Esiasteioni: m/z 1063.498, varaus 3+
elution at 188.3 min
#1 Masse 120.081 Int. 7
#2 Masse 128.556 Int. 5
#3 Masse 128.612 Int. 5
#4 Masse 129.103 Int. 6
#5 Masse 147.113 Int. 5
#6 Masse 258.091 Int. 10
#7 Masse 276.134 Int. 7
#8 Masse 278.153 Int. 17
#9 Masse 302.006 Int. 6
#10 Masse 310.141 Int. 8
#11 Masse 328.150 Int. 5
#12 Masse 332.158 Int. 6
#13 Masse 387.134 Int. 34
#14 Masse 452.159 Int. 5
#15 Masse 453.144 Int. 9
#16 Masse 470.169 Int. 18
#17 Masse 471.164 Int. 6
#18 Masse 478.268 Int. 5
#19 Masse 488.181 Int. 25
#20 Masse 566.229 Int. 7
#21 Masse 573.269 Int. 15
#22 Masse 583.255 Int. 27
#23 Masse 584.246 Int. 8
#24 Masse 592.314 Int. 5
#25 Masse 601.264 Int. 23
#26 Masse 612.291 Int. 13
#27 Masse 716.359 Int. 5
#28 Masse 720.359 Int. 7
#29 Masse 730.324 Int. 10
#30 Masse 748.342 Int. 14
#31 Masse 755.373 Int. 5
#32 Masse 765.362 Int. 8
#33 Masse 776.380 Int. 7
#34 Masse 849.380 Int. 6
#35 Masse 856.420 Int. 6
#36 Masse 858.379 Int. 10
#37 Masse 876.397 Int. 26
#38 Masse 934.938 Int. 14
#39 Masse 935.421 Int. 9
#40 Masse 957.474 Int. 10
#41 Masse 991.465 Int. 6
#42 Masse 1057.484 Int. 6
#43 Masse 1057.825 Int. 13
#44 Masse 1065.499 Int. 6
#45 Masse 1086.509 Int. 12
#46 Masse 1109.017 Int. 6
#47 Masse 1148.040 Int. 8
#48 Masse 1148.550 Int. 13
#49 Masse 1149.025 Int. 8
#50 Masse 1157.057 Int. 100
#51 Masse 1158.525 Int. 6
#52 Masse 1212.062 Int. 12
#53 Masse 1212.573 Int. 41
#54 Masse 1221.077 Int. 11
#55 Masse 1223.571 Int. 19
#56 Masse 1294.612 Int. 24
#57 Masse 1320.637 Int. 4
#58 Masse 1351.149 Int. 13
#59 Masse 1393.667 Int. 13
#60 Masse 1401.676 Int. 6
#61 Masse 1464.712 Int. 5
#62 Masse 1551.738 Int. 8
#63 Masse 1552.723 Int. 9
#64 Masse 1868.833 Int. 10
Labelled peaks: 147.11 y(1) +K; 278.15 y(2) +M; 478.27 y(4) +SI; 592.31 y(5) +N; 755.37 y(6) +Y; 856.42 y(7) +T; 957.47 y(8) +T; 1086.51 y(9) +E; 1223.57 y(10) +H; 612.29 y(10)++; 1393.67 y(12) +GI; 1464.71 y(13) +A; 1551.74 y(14) +S; 776.38 y(14)++; 1868.83 y(17) +GME; 934.94 y(17)++; 991.47 y(18)++ +I; 1157.06 y(21)++ +PSF; 1221.08 y(22)++ +Q; 1294.61 y(23)++ +F; 1351.15 y(24)++ +L; 1401.68 y(25)++ +T; 258.09 b(2) +C(cam)P; 387.13 b(3) +E; 488.18 b(4) +T; 601.26 b(5) +L; 748.34 b(6) +F; 876.40 b(7) +Q; 1320.64 b(11); 129.10 y(1)-H2O; 1148.04 y(21)-H2O++; 1148.55 y(21)-NH3++; 1212.06 y(22)-H2O++; 1212.57 y(22)-NH3++; 470.17 b(4)-H2O; 583.26 b(5)-H2O; 730.32 b(6)-H2O; 858.38 b(7)-H2O; 1158.53 b(21)-NH3++; 573.27 a(5); 1057.48 precursor-H2O+++; 1057.83 precursor-NH3+++; 276.13 int. FQ; 310.14 int. PET-H2O; 328.15 int. PET; 332.16 int. PSF; 716.36 int. PETLFQ; 120.08 imm(F)
Ranked matches:
  C(cam)PETLFQPSFIGMESAGIHETTYNSIMK (confidence 0.99)
Chemical formula: C140H214N34O45S3
Bonds covered: 20 of 27
Precursor neutral mass: 3187.472 Da

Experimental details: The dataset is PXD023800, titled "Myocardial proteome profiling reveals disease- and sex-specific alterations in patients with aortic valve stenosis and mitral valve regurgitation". The sample was taken from Homo sapiens. Recorded for this sample: run type: pooled QC; method: Q Exactive HF-X, label-free data-dependent acquisition, unfractionated. Digestion enzyme: trypsin. These are HCD spectra.